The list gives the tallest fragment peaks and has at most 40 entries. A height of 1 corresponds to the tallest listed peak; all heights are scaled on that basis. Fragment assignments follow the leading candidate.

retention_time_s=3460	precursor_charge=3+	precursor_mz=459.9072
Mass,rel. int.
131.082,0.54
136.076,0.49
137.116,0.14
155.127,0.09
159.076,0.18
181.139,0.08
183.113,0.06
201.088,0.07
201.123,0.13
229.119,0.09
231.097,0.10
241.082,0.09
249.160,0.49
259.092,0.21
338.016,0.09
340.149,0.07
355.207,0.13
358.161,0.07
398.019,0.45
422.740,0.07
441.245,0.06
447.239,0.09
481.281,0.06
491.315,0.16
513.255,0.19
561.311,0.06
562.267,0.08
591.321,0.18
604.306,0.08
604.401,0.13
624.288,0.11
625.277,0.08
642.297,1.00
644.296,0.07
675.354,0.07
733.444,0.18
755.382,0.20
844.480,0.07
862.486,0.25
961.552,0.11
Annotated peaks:
y1: 155.127
y3: 355.207
y4: 491.315
y5: 604.401
y6: 733.444
y7: 862.486
y8: 961.552
y8^2+: 481.281
b2: 159.076
y1-H2O: 137.116
y7-H2O: 844.480
y7-H2O^2+: 422.740
a2: 131.082
internal EEV-H2O: 340.149
internal EEV: 358.161
Call: SAEEVEEIK[+8.0142]AEK[+8.0142]
Conf.: confident
Close rivals: none close
Elemental formula: C45[13C]12H96N10[15N]4O24 | Error: -0.6 ppm | Share of listed intensity explained: 33% | Bond coverage: 8 of 11 | Source protein: Peptidyl-prolyl cis-trans isomerase-like 4 (PPIL4, Q8WUA2) | Residues whose order the peaks leave open: S1-A2, A10-E11

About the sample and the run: Sample species: Homo sapiens. Conditions of this sample: strain: HEK293T; material: cells; extract: FLAG pull-down of PP7-tagged RNA. Peptides were produced with trypsin as the protease. Peptides were fragmented with HCD and the spectra were recorded on Orbitrap Fusion.